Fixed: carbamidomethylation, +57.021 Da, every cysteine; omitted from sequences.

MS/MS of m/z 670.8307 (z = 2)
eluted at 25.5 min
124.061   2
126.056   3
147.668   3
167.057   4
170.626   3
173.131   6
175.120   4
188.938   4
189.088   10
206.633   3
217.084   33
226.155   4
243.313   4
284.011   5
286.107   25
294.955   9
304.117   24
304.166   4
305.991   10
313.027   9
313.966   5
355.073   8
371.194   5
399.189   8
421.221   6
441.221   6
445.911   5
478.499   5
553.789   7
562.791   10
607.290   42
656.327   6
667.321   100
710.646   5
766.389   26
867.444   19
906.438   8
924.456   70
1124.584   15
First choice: SESLGTVPEHER
Estimated confidence: 99%
Mods: none; Chemical formula: C55H89N17O22; Error: +7.5 ppm; Share of listed intensity explained: 72%; Cleavages seen: 9 of 11; Protein's organism: Homo sapiens
Peak labels: y1 175.120, a2 189.088, b2 217.084, b3-H2O 286.107, b3 304.117, y2 304.166, b4-H2O 399.189, y3 441.221, y10-H2O^2+ 553.789, y10^2+ 562.791, b7-H2O 656.327, y5 667.321, y6 766.389, y7 867.444, y8-H2O 906.438, y8 924.456, y10 1124.584

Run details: Sample organism: Homo sapiens. The method of fragmentation was HCD.